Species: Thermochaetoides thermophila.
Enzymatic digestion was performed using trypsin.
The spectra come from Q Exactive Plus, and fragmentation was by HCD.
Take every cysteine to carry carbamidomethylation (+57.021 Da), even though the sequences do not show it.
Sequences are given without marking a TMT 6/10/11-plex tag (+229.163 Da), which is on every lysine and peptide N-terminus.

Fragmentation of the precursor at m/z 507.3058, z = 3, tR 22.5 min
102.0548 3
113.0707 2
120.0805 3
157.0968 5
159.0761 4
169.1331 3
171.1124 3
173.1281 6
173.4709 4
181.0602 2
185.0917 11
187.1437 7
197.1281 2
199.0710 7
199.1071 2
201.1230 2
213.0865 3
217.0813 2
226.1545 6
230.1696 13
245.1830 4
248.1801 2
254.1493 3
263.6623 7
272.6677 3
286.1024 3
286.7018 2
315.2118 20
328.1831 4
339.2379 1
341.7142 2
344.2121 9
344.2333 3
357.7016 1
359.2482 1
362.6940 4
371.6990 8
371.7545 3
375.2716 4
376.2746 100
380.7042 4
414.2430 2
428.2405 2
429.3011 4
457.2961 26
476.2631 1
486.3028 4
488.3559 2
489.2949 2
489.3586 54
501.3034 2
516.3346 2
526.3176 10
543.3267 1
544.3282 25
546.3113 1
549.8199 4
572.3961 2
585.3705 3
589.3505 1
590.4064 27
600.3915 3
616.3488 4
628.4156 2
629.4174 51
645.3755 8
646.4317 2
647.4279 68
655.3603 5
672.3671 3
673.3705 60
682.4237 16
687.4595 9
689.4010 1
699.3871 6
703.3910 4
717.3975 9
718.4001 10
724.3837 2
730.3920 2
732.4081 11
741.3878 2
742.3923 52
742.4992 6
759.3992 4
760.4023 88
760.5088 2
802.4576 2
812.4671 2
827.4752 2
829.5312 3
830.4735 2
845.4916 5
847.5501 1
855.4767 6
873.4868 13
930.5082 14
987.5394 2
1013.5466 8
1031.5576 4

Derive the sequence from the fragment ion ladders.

The precursor, m/z 507.3058 with charge state 3+, has neutral mass 1518.896 Da.

Starting from water plus a proton (19.018), the y series reads from the C-terminus:
y1 376.2746: +357.2568 = K(+229.16)
y2 489.3586: +113.0840 = L/I
y3 590.4064: +101.0478 = T
y4 647.4279: +57.0215 = G
y5 760.5088: +113.0809 = L/I
y6 847.5501: +87.0413 = S
Step from the final y ion to the whole peptide (MH+): 672.35 = unidentified residues

b-ion ladder, read starting at the N-terminus, from a single proton (1.007):
b1 344.2121: +343.2048 = N with the terminal +229.16
b2 457.2961: +113.0840 = L/I
b3 544.3282: +87.0321 = S
b4 673.3705: +129.0423 = E
b5 760.4023: +87.0318 = S
b6 873.4868: +113.0845 = L/I
b7 930.5082: +57.0214 = G
b8 1031.5576: +101.0494 = T
Final b -> MH+ less water: 470.33 = possibly K(+229.16) + L/I

Assigned peptide NLSESLGTIK, theoretical mass 1518.902 Da. The mass differences alone cannot distinguish L from I.

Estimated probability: 99%
Fragment matches: 102.0548 is E immonium; 159.0761 is GT internal; 171.1124 is LG internal; 173.1281 is LS-CO internal; 199.0710 is SE-H2O internal; 201.1230 is LS internal; 217.0813 is SE internal; 230.1696 is intact tag; 245.1830 is y(2)(2+); 286.7018 is y(3)-H2O(2+); 315.2118 is y(4)-H2O(2+); 344.2121 is b(1); 359.2482 is y(1)-NH3; 371.7545 is y(5)-H2O(2+); 376.2746 is y(1); 429.3011 is a(2); 457.2961 is b(2); 489.3586 is y(2); 501.3034 is precursor-H2O(3+); 516.3346 is a(3); 526.3176 is b(3)-H2O; 544.3282 is b(3); 572.3961 is y(3)-H2O; 590.4064 is y(3); 629.4174 is y(4)-H2O; 645.3755 is a(4); 647.4279 is y(4); 655.3603 is b(4)-H2O; 673.3705 is b(4); 732.4081 is a(5); 742.3923 is b(5)-H2O; 742.4992 is y(5)-H2O; 760.4023 is b(5); 760.5088 is y(5); 829.5312 is y(6)-H2O; 845.4916 is a(6); 847.5501 is y(6); 855.4767 is b(6)-H2O; 873.4868 is b(6); 930.5082 is b(7); 1013.5466 is b(8)-H2O; 1031.5576 is b(8)